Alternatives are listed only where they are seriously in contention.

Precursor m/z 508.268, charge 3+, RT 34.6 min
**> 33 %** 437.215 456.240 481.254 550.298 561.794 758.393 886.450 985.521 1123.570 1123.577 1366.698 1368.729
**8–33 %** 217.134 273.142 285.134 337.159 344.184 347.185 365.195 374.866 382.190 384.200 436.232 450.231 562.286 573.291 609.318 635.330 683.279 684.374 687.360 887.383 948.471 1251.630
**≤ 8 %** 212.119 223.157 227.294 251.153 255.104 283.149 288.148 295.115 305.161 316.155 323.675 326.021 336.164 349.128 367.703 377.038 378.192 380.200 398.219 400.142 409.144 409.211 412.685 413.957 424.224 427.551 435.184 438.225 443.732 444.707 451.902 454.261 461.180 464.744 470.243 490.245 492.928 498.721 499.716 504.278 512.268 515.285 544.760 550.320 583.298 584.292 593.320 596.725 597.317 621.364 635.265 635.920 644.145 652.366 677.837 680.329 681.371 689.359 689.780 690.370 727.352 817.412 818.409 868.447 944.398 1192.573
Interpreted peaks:
- 437.215: y3 +FDR
- 550.298: y4 +I
- 687.360: y5 +H
- 344.184: y5++
- 758.393: y6 +A
- 886.450: y7 +Q
- 443.732: y7++
- 985.521: y8 +V
- 561.794: y9++ +H
- 635.330: y10++ +F
- 1366.698: y11 +P
- 456.240: y11+++
- 868.447: y7-H2O
- 1251.630: y10-H2O
- 285.134: int(FH)
- 337.159: int(QAH)
- 365.195: int(HVQ)
- 382.190: int(PFH)
- 384.200: int(FHV)
- 398.219: int(HIF)
- 436.232: int(HVQA)
- 481.254: int(VPFH)
- 609.318: int(PFHVQ)
Possible peptides:
  GVPFHVQAHIFDR (confidence 0.99)
Modifications: none; Explained intensity: 58%; Bond coverage: 9 of 12; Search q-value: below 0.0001; Protein match: Sensor protein DivL (divL, Q9RQQ9); Position in protein: 699-711; Neutral mass: 1521.782 Da; Residues the ladder does not order: G1-V2, F11-R13

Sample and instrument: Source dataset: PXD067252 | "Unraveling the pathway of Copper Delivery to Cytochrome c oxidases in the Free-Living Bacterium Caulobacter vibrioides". Sample organism: Caulobacter vibrioides NA1000. Recorded for this sample: strain: NA1000; material: whole cells. The digestion used trypsin. For these measurements the instrument was timsTOF Pro.